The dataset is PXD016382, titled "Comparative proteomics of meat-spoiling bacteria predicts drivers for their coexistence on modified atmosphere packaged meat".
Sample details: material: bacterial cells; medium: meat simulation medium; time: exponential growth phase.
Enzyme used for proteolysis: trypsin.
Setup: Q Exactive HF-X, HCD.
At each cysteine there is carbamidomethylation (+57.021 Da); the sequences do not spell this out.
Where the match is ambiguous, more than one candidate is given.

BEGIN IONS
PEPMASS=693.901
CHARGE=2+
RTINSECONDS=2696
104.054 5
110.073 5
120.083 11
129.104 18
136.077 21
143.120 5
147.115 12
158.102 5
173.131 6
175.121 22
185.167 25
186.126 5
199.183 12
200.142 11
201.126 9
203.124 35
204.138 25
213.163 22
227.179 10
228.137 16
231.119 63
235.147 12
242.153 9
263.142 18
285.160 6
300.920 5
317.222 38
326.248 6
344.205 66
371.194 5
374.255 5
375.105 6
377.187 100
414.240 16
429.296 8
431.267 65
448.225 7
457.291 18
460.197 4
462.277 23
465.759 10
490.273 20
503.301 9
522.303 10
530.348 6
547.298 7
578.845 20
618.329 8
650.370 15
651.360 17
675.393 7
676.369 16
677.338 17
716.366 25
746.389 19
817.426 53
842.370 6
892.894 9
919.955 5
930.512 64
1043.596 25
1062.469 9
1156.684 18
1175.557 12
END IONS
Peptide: MVLILAQDEAKR
Confidence in the match: 99%
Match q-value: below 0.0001
Peak identities: 104.054 = imm M | 175.121 = y1 | 203.124 = a2 | 231.119 = b2 | 326.248 = internal VLI | 344.205 = b3 | 374.255 = y3 | 429.296 = a4 | 457.291 = b4 | 465.759 = y8++ | 503.301 = y4 | 522.303 = y9++ | 578.845 = y10++ | 618.329 = y5 | 746.389 = y6 | 817.426 = y7 | 930.512 = y8 | 1043.596 = y9 | 1156.684 = y10